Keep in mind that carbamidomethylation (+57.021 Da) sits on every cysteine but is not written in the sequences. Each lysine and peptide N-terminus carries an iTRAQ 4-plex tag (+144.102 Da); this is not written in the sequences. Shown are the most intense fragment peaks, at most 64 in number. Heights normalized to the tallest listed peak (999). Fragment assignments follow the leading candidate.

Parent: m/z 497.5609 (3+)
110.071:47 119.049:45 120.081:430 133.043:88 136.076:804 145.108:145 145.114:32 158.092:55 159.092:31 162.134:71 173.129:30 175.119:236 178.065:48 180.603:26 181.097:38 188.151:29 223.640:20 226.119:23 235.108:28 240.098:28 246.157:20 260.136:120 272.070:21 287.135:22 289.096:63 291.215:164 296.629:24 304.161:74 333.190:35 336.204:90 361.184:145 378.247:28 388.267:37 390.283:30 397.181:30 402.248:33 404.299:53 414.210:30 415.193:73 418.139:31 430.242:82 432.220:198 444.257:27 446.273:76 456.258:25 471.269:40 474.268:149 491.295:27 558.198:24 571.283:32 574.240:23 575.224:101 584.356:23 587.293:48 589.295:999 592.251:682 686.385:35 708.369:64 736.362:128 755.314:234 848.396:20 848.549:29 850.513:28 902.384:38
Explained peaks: 175.119 = y1, 304.161 = y2, 432.220 = y3, 592.251 = y4, 296.629 = y4 2+, 755.314 = y5, 902.384 = y6, 260.136 = b1, 361.184 = b2, 474.268 = b3, 589.295 = b4, 736.362 = b5, 158.092 = y1-NH3, 287.135 = y2-NH3, 414.210 = y3-H2O, 415.193 = y3-NH3, 574.240 = y4-H2O, 575.224 = y4-NH3, 456.258 = b3-H2O, 571.283 = b4-H2O, 333.190 = a2, 446.273 = a3, 708.369 = a5, 289.096 = int CQ, 418.139 = int CQE, 120.081 = Imm-F, 133.043 = Imm-C(cam), 136.076 = Imm-Y, 145.108 = whole tag
Rank 1: DTLDFYCQER (99%)
Modified residues: only the fixed ones; Precursor error: -1.4 ppm; Protein: Tektin-like protein 1 (Tektl1, Q9D4K7); Protein's organism: Mus musculus; Observed mass: 1489.661 Da; Residues whose order the peaks leave open: none

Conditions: organism=Mus musculus. Recorded for this sample: material: sperm; itraq mix: Cmtm4 knockout and wild type. Cleavage enzyme: trypsin. MS/MS acquired on Q Exactive.